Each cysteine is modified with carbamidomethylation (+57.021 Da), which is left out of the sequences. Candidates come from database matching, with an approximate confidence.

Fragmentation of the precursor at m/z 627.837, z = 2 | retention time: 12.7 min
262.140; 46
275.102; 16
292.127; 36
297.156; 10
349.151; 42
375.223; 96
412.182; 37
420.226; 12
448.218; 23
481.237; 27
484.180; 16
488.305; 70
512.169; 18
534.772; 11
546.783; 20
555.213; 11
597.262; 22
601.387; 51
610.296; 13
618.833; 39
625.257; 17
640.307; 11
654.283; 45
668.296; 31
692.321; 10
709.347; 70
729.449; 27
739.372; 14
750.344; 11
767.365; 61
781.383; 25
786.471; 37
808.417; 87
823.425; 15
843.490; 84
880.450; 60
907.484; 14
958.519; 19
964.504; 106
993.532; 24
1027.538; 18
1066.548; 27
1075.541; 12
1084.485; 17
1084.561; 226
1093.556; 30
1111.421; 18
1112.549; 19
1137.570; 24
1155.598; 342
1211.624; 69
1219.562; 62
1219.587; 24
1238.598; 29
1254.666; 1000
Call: VAS[-18.0106]GDGGQIIIDK
Chance of being right: 0.85
Alternatives: n/a
Calculated mass: 1253.6616 Da | Intensity explained: 70% | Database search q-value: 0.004 | Protein: ROK family protein (Amuc_0590, B2UPF0) | Neutral mass: 1253.659 Da | Order taken from the database: S3-G4, D12-K13
Labelled peaks: 262.140 y_2, 375.223 y_3, 488.305 y_4, 601.387 y_5, 729.449 y_6, 786.471 y_7, 843.490 y_8, 958.519 y_9, 1084.561 y_11, 1155.598 y_12, 297.156 b_4, 412.182 b_5, 654.283 b_8, 767.365 b_9, 880.450 b_10, 993.532 b_11, 1066.548 y_11-H2O, 750.344 b_9-NH3, 739.372 a_9, 618.833 prec-H2O^2, 1254.666 prec

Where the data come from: The sample was obtained from Akkermansia muciniphila ATCC BAA-835. Experimental condition: strain: ATCC BAA-835; treatment: monoculture; medium: BHI base medium; material: cell pellet; time: 24 h. Digestion enzyme: trypsin. Mass spectrometer: timsTOF Pro.